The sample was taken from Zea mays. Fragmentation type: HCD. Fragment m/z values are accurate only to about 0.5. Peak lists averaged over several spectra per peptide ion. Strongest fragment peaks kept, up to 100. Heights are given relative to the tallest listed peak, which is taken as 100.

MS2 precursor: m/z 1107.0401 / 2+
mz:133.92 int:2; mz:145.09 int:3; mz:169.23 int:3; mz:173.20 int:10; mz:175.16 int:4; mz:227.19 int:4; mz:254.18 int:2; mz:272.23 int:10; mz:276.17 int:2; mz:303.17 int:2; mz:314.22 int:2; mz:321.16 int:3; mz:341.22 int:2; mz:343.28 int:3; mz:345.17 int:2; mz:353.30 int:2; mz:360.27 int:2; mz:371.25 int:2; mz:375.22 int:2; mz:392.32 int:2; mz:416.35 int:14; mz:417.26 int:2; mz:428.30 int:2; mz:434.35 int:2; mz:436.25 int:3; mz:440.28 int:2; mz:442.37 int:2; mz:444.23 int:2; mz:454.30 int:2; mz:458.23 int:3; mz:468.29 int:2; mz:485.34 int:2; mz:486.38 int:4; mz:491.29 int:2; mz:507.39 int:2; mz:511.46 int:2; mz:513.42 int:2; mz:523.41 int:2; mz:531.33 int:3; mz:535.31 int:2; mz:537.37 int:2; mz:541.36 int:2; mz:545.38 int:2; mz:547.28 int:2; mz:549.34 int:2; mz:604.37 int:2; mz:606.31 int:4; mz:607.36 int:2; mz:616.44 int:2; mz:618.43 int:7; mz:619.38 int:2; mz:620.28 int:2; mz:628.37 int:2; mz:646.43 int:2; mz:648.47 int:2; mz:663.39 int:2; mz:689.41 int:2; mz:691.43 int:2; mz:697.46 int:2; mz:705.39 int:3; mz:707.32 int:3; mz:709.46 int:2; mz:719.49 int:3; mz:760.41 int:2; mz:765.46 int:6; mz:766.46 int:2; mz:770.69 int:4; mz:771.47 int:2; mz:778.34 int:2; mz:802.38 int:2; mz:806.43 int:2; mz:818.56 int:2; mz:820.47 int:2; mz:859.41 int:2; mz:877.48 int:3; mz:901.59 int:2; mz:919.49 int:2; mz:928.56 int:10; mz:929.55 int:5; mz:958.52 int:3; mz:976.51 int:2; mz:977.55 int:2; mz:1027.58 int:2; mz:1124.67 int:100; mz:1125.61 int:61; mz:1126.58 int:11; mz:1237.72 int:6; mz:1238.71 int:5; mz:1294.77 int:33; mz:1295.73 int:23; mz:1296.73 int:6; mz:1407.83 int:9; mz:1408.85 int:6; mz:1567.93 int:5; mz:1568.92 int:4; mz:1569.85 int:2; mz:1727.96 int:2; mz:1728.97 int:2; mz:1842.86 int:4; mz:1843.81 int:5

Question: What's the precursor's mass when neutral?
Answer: Neutral mass: 2212.066 Da; formula: (m/z − 1.00728) × 2.

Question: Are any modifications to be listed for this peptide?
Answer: Yes. What should be reported: carbamidomethylation on C6 and carbamidomethylation on C7.

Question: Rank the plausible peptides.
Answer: TAVVDC(+57.02)C(+57.02)IGIPVYFSDLQR (very strong, 99%)

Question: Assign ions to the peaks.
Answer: y9 at 1124.67 | y9 isotope at 1125.61 | y11 at 1294.77 | y11 isotope at 1295.73 | y3 at 416.35 | y7 at 928.56 | b3 at 272.23 | b2 at 173.20 | y12 at 1407.83 | y6 at 765.46 | y10 at 1237.72 | y12 isotope at 1408.85 | y7 isotope at 929.55 | y13 at 1567.93 | y10 isotope at 1238.71 | y15 isotope at 1843.81 | b5 at 486.38 | y1 at 175.16 | y15 at 1842.86 | y13 isotope at 1568.92 | b9-H2O at 958.52 | a4 at 343.28 | y4 at 531.33 | a2 at 145.09 | y3 isotope at 417.26 | y14 at 1727.96 | b4 at 371.25 | y14 isotope at 1728.97 | y4-H2O at 513.42 | b3-H2O at 254.18 | b9 at 976.51 | b6-H2O at 628.37 | b6 at 646.43 | b4-H2O at 353.30 | b7 at 806.43 | b5-H2O at 468.29 | y2 at 303.17 | y8 at 1027.58 | y6 isotope at 766.46 | b8 at 919.49 | b9 isotope at 977.55

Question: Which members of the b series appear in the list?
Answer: b2, b3, b4, b5, b6, b7, b8 and b9.

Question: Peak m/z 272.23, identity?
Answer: Identity of m/z 272.23: b3 - the first 3 residues (TAV), charge 1+.

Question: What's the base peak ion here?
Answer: Peak at m/z 1124.67, assigned y9: the last 9 residues (PVYFSDLQR), charge 1+.

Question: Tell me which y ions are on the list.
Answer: y1, y2, y3, y4, y6, y7, y8, y9, y10, y11, y12, y13, y14 and y15.